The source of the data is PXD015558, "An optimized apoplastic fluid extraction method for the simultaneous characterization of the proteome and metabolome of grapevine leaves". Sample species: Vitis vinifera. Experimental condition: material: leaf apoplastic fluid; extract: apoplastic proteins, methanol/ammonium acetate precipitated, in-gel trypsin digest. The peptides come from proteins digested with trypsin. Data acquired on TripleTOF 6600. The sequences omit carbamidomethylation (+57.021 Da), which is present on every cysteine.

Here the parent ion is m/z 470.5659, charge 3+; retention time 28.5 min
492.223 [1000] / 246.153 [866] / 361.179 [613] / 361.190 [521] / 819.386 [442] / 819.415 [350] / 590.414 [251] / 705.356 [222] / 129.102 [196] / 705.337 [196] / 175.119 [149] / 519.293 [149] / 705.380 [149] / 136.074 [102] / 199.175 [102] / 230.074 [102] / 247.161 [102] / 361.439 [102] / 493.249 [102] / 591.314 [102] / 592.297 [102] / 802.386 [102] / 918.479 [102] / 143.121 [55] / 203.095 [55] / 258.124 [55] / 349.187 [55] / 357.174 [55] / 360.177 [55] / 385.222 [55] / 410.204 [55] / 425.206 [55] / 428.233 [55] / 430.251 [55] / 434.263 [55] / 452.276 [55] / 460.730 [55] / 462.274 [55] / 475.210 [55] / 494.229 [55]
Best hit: KYGLGADNVMDAR
Conf.: firm
Other possibilities: none in contention
Modified residues: none; Formula: C59H96N18O20S; Monoisotopic mass: 1408.6769 Da; Error: -0.7 ppm; Explained intensity: 62%; Cleavages seen: 9 of 12; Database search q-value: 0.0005; Measured neutral mass: 1408.676 Da; Residues the ladder does not order: K1-G3, A6-D7
Fragment annotation: 175.119 -> y1 | 246.153 -> y2 | 361.179 -> y3 | 492.223 -> y4 | 705.337 -> y6 | 349.187 -> b3 | 462.274 -> b4 | 519.293 -> b5 | 705.356 -> b7 | 819.386 -> b8 | 410.204 -> b8^2 | 918.479 -> b9 | 802.386 -> b8-NH3 | 230.074 -> internal DN | 357.174 -> internal LGAD | 136.074 -> immonium Y | 247.161 -> y2+i